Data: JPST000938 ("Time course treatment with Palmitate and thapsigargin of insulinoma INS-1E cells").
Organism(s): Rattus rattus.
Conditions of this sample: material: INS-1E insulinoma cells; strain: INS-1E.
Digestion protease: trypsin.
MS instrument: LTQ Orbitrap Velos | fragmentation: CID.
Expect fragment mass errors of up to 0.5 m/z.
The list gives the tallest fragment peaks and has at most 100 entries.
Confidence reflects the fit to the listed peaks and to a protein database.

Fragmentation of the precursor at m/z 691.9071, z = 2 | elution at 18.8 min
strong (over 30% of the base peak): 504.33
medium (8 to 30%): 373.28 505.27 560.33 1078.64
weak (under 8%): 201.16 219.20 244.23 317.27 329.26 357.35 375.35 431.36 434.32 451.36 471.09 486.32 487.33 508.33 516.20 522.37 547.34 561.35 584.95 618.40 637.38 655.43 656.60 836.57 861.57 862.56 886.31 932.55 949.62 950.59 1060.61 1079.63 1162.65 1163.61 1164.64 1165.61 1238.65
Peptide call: (+304.21)-ELAQDAK(+304.21)
ID confidence: strong
Chemical formula: C46[13C]14H103N15[15N]2O19 | Calculated monoisotopic mass: 1381.8027 Da | Mass error: -2.2 ppm | Matched intensity: 54% | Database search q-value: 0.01 | Residues the ladder does not order: A3-D5
Assigned peaks: y1 = 451.36; y2 = 522.37; y6 = 949.62; b2 = 547.34; b5 = 861.57; y2-H2O = 504.33; y2-H2O M+1 = 505.27; b5 M+1 = 862.56; y6 M+1 = 950.59